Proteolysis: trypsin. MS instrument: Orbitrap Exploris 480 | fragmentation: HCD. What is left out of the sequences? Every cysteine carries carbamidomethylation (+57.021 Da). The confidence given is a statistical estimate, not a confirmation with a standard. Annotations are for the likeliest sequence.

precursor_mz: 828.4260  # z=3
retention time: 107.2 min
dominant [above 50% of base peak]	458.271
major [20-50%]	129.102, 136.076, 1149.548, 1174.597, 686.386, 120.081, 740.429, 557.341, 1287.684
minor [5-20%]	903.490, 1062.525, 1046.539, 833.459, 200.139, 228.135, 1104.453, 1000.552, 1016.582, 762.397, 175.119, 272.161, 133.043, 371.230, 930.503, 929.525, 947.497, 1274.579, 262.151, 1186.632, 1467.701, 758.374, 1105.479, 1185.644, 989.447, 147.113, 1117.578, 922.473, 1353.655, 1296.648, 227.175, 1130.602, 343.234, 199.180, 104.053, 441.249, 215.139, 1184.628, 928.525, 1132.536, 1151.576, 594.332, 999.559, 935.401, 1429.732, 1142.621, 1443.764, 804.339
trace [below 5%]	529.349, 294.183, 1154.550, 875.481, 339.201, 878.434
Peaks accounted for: [(175.119, "y(1) +R"), (262.151, "y(2) +S"), (458.271, "y(4) +PV"), (557.341, "y(5) +V"), (686.386, "y(6) +E"), (833.459, "y(7) +F"), (947.497, "y(8) +N"), (1062.525, "y(9) +D"), (1149.548, "y(10) +S"), (1296.648, "y(11) +F"), (1353.655, "y(12) +G"), (1467.701, "y(13) +N"), (228.135, "b(2) +NL"), (740.429, "b(7)"), (903.490, "b(8) +Y"), (1016.582, "b(9) +L"), (1130.602, "b(10) +N"), (594.332, "b(11)(2+) +G"), (441.249, "y(4)-NH3"), (1132.536, "y(10)-NH3"), (339.201, "b(3)-NH3"), (999.559, "b(9)-NH3"), (200.139, "a(2)"), (120.081, "imm F"), (136.076, "imm Y")]
Likeliest peptide: NLKPSSIYLNGFSDNFEVPVSR
How sure: firm
Not ruled out: -
Mods: none
Matched intensity: 54%
Cleavages seen: 15 of 21
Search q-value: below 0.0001
Order not shown by the fragments: N1-L2, K3-I7, P19-V20